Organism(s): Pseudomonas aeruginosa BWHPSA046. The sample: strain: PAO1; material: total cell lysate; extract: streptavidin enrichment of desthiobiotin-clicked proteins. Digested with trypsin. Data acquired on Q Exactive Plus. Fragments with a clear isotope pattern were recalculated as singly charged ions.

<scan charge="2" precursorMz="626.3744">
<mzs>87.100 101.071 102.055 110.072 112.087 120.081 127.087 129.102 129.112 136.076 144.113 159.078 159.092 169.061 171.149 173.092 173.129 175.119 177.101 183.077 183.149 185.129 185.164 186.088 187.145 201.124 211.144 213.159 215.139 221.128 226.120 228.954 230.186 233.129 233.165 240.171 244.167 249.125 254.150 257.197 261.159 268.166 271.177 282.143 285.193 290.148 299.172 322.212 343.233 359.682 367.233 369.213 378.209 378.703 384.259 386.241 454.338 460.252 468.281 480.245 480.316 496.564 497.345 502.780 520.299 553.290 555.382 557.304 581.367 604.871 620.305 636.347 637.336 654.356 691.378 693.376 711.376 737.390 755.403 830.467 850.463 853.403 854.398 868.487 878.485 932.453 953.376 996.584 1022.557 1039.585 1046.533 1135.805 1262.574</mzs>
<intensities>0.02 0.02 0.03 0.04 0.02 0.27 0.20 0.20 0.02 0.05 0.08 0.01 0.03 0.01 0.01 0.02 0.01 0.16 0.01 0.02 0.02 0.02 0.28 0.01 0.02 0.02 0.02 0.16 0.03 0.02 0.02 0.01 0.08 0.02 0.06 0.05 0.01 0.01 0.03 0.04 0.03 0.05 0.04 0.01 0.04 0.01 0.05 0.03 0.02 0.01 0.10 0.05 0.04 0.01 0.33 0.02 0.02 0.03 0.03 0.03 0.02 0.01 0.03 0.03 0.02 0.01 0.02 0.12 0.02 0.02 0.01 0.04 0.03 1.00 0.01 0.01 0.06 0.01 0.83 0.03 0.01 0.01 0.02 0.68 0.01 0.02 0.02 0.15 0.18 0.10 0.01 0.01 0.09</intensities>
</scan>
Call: LVK[Carbamyl]ITPPGLDR (prob. 0.90)
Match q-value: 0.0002 | Source protein: Adenosylmethionine-8-amino-7-oxononanoate aminotransferase (bioA, A0A069Q937) | Taxon: Pseudomonas aeruginosa | Residues whose order the peaks leave open: L1-V2, G8-L9
Interpreted peaks: 175.12 -> y1 +R, 290.15 -> y2 +D, 460.25 -> y4 +GL, 557.30 -> y5 +P, 654.36 -> y6 +P, 755.40 -> y7 +T, 378.21 -> y7++, 868.49 -> y8 +I, 1039.59 -> y9 +K[Carbamyl], 520.30 -> y9++, 213.16 -> b2 +LV, 384.26 -> b3 +K[Carbamyl], 497.35 -> b4 +I, 636.35 -> y6-H2O, 637.34 -> y6-NH3, 737.39 -> y7-H2O, 1022.56 -> y9-NH3, 367.23 -> b3-NH3, 480.32 -> b4-NH3, 581.37 -> b5-NH3, 185.16 -> a2, 187.15 -> internal-IT-CO, 215.14 -> internal-IT, 257.20 -> internal-K[Carbamyl]I-CO, 268.17 -> internal-PGL, 271.18 -> internal-VK[Carbamyl], 285.19 -> internal-K[Carbamyl]I, 386.24 -> internal-K[Carbamyl]IT, 480.25 -> internal-PPGLD, 112.09 -> R-NH3 immonium, 129.11 -> R immonium